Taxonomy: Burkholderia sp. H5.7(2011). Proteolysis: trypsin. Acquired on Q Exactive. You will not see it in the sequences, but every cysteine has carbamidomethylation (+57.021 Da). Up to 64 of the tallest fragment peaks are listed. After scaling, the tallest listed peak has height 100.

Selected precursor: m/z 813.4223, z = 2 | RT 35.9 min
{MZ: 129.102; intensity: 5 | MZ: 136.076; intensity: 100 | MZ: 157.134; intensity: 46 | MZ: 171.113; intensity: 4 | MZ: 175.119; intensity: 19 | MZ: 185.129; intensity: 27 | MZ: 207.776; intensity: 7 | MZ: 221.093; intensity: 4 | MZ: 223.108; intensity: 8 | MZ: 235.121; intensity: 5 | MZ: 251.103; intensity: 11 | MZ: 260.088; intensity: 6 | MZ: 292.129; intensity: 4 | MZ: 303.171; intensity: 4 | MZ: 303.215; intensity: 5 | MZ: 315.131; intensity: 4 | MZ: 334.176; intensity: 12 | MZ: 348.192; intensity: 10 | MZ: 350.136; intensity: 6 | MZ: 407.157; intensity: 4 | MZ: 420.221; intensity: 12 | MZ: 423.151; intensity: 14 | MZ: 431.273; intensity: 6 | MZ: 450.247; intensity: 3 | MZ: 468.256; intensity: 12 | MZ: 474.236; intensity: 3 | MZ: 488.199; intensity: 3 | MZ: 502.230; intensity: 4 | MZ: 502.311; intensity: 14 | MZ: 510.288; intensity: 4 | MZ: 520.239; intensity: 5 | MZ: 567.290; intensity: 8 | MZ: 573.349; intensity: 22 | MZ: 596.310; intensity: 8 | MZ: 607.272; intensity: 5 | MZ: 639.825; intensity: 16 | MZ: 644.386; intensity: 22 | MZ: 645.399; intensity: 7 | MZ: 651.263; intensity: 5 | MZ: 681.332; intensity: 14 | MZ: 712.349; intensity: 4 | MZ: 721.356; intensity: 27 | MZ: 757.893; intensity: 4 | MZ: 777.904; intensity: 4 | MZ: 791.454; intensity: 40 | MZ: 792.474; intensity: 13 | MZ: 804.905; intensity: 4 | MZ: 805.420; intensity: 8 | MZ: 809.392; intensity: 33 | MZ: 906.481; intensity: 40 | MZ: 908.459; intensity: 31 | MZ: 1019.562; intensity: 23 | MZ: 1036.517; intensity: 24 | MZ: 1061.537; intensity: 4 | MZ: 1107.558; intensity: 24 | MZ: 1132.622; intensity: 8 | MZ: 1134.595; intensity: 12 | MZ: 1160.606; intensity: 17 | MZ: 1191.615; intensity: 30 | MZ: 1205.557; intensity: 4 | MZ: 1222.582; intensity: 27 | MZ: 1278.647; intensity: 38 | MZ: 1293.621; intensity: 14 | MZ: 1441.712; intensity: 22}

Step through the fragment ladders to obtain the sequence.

A neutral mass of 1624.830 Da follows from the precursor at m/z 813.4223 with charge 2+.

y fragments, read from the C-terminus, starting with one water and one proton (19.018):
y1 175.119: +156.101 = R
y2 303.215: +128.096 = K
y3 431.273: +128.058 = Q
y4 502.311: +71.038 = A
y5 573.349: +71.038 = A
y6 644.386: +71.037 = A
y7 791.454: +147.068 = F
y8 906.481: +115.027 = D
y9 1019.562: +113.081 = L/I
y10 1134.595: +115.033 = D
y11 1191.615: +57.020 = G
y12 1278.647: +87.032 = S
y13 1441.712: +163.065 = Y
The whole peptide (MH+) lies 184.13 above the last y ion, matching a gap that may be A + L/I (this step gives no order)

b series, reading in from the N-terminus, initial value a proton (1.007):
b2 185.129: +184.122 = a gap that may be A + L/I (this step gives no order)
b3 348.192: +163.063 = Y
b 607.272: +259.080 = a gap that may be C(+57.02) + V, or M + Q (this step gives no order)

Sequence with mass gaps: [gap 184.122]YSGDLDFAAAQKR. Any L could be I.

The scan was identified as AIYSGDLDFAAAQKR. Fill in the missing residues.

AI accounts for the 184.122 gap (calc. 184.121).
Whole peptide: calculated 1624.821 Da, measured 1624.830.

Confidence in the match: 99%
Fragment annotation: imm. Y at 136.076 | a2 at 157.134 | y8 at 906.481 | y7 at 791.454 | y12 at 1278.647 | y11 at 1191.615 | b2 at 185.129 | y13²⁺ at 721.356 | y9 at 1019.562 | y13 at 1441.712 | y5 at 573.349 | y6 at 644.386 | y1 at 175.119 | y12²⁺ at 639.825 | y4 at 502.311 | internal-YSGD at 423.151 | y10 at 1134.595 | internal-YS at 251.103 | b3 at 348.192 | y11²⁺ at 596.310 | internal-YS-CO at 223.108 | internal-SGD at 260.088 | y3 at 431.273 | b6 at 607.272 | y2 at 303.215 | y9²⁺ at 510.288 | parent-NH3²⁺ at 804.905 | y13-H2O²⁺ at 712.349 | y14²⁺ at 777.904 | b5-H2O at 474.236
Another precursor seems to contribute: LGYADAQVQNFGTSR, charge 2, m/z 813.90; its peaks: b2 at 171.113 | b3 at 334.176 | y4 at 420.221 | b5 at 520.239 | y5 at 567.290 | y6 at 681.332 | y7 at 809.392 | y8 at 908.459 | y9 at 1036.517 | y10 at 1107.558 | y11 at 1222.582 | y12 at 1293.621